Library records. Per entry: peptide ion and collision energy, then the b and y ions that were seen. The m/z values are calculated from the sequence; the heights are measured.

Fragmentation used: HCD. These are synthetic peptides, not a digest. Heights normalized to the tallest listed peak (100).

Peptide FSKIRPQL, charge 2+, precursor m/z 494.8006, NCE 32
1. (132.102 4) y1
2. (235.108 12) b2
3. (260.160 1) y2
4. (316.698 1) b5 2+
5. (357.213 14) y3
6. (363.203 4) b3
7. (365.224 2) b6 2+
8. (377.750 30) y6 2+
9. (421.266 41) y7 2+
10. (429.253 7) b7 2+
11. (476.287 6) b4
12. (513.314 42) y4
13. (626.398 100) y5
14. (632.388 7) b5
15. (729.441 2) b6
16. (754.493 51) y6
17. (841.525 46) y7
18. (857.499 2) b7

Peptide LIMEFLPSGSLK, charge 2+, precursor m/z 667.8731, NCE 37
1. (147.113 6) y1
2. (227.175 40) b2
3. (260.197 3) y2
4. (294.671 2) y6 2+
5. (347.229 4) y3
6. (358.216 5) b3
7. (404.250 9) y4
8. (491.282 7) y5
9. (588.335 100) y6
10. (701.419 17) y7
11. (848.488 18) y8
12. (977.530 12) y9
13. (1108.571 16) y10
14. (1221.655 2) y11

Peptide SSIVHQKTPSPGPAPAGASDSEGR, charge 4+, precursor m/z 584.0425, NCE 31
1. (175.071 10) b2
2. (175.119 12) y1
3. (224.611 2) y4 2+
4. (232.140 25) y2
5. (282.125 2) y5 2+
6. (288.155 10) b3
7. (325.641 5) y6 2+
8. (361.183 11) y3
9. (387.224 5) b4
10. (448.215 63) y4
11. (463.249 9) b14 3+
12. (473.715 17) y10 2+
13. (524.283 14) b5
14. (533.288 3) b10 2+
15. (563.242 51) y5
16. (610.325 37) b12 2+
17. (650.274 75) y6
18. (652.341 10) b6
19. (694.370 100) b14 2+
20. (721.311 14) y7
21. (749.377 4) y23 3+
22. (778.333 52) y8
23. (806.926 22) b17 2+
24. (842.444 4) b18 2+
25. (849.370 19) y9
26. (946.422 9) y10

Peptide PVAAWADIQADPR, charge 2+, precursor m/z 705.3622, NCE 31
1. (175.119 3) y1
2. (197.128 17) b2
3. (268.166 25) b3
4. (272.172 100) y2
5. (339.203 18) b4
6. (387.199 1) y3
7. (458.236 1) y4
8. (525.282 5) b5
9. (536.265 1) y9 2+
10. (571.783 1) y10 2+
11. (586.294 3) y5
12. (596.319 3) b6
13. (607.302 1) y11 2+
14. (656.836 1) y12 2+
15. (699.378 5) y6
16. (711.346 4) b7
17. (814.405 6) y7
18. (824.430 2) b8
19. (885.442 12) y8
20. (952.489 1) b9
21. (1023.526 1) b10
22. (1071.522 9) y9
23. (1138.553 3) b11
24. (1142.559 6) y10
25. (1213.596 11) y11
26. (1312.664 1) y12

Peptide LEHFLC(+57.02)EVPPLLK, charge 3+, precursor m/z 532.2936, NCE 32
1. (147.113 21) y1
2. (187.144 27) y3 2+
3. (260.197 7) y2
4. (284.197 17) y5 2+
5. (380.193 6) b3
6. (400.692 3) b6 2+
7. (465.213 7) b7 2+
8. (470.334 13) y4
9. (527.261 10) b4
10. (567.386 100) y5
11. (640.345 11) b5
12. (666.455 6) y6
13. (795.497 5) y7
14. (800.376 11) b6
15. (929.419 32) b7
16. (1028.487 6) b8

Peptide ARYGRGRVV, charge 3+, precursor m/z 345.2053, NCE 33
1. (118.086 28) y1
2. (217.155 16) y2
3. (228.146 33) b2
4. (302.669 16) b5 2+
5. (322.204 15) y6 2+
6. (403.735 100) y7 2+
7. (409.231 16) b7 2+
8. (430.277 66) y4
9. (448.230 23) b4
10. (661.353 13) b6

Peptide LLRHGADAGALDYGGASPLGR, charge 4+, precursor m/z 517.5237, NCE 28
1. (175.119 4) y1
2. (221.642 16) y4 2+
3. (227.175 2) b2
4. (232.140 3) y2
5. (265.158 11) y5 2+
6. (329.188 42) y7 2+
7. (345.224 7) y3
8. (359.205 2) b11 3+
9. (382.214 3) b7 2+
10. (383.277 2) b3
11. (397.547 2) b12 3+
12. (417.733 3) b8 2+
13. (439.230 3) y9 2+
14. (442.277 83) y4
15. (446.243 14) b9 2+
16. (451.902 1) b13 3+
17. (470.909 7) b14 3+
18. (481.762 38) b10 2+
19. (489.916 3) b15 3+
20. (513.595 2) b16 3+
21. (529.309 31) y5
22. (538.304 14) b11 2+
23. (542.606 3) b17 3+
24. (595.817 100) b12 2+
25. (600.346 8) y6
26. (614.306 2) y19 3+
27. (657.368 16) y7
28. (677.349 9) b13 2+
29. (705.860 9) b14 2+
30. (714.389 19) y8
31. (734.371 30) b15 2+
32. (763.421 3) b7
33. (769.889 5) b16 2+
34. (962.517 4) b10
35. (1190.628 2) b12

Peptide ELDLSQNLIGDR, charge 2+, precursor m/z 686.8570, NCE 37
1. (175.119 36) y1
2. (243.134 16) b2
3. (347.167 31) y3
4. (358.161 15) b3
5. (460.251 20) y4
6. (558.277 6) b5
7. (573.336 6) y5
8. (687.378 100) y6
9. (815.437 19) y7
10. (902.469 55) y8
11. (1015.553 10) y9
12. (1130.580 15) y10

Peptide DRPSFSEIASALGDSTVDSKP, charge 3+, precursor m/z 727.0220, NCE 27
1. (116.071 32) y1
2. (244.166 16) y2
3. (272.135 6) b2
4. (331.198 9) y3
5. (410.185 7) b7 2+
6. (446.225 18) y4
7. (466.727 44) b8 2+
8. (502.246 39) b9 2+
9. (509.756 4) y10 2+
10. (545.293 9) y5
11. (545.762 25) b10 2+
12. (581.280 11) b11 2+
13. (603.289 5) b5
14. (637.822 7) b12 2+
15. (646.341 5) y6
16. (666.333 4) b13 2+
17. (690.321 6) b6
18. (723.847 8) b14 2+
19. (733.373 14) y7
20. (767.363 4) b15 2+
21. (819.363 70) b7
22. (848.400 18) y8
23. (905.421 100) y9
24. (932.447 30) b8
25. (1003.484 26) b9
26. (1018.505 37) y10
27. (1089.542 8) y11
28. (1090.516 16) b10
29. (1161.553 60) b11
30. (1176.574 19) y12
31. (1247.611 6) y13
32. (1274.638 14) b12
33. (1331.659 4) b13
34. (1446.686 5) b14
35. (1733.834 4) b17

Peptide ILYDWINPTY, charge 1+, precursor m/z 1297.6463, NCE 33
1. (182.081 5) y1
2. (227.175 52) b2
3. (283.129 23) y2
4. (380.182 82) y3
5. (390.239 13) b3
6. (494.225 61) y4
7. (505.266 60) b4
8. (691.345 100) b5
9. (804.429 29) b6
10. (918.472 26) b7

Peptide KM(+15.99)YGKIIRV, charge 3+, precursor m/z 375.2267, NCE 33
1. (118.086 3) y1
2. (250.681 6) y4 2+
3. (274.187 16) y2
4. (343.240 5) y6 2+
5. (387.271 100) y3
6. (424.771 9) y7 2+
7. (496.222 6) b4
8. (498.289 5) y8 2+
9. (500.355 70) y4
10. (628.450 7) y5
11. (685.472 26) y6

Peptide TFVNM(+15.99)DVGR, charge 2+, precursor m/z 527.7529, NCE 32
1. (175.119 35) y1
2. (232.140 16) y2
3. (249.123 100) b2
4. (331.209 25) y3
5. (354.161 13) y6 2+
6. (403.695 14) y7 2+
7. (446.236 21) y4
8. (593.271 22) y5
9. (707.314 91) y6
10. (806.383 85) y7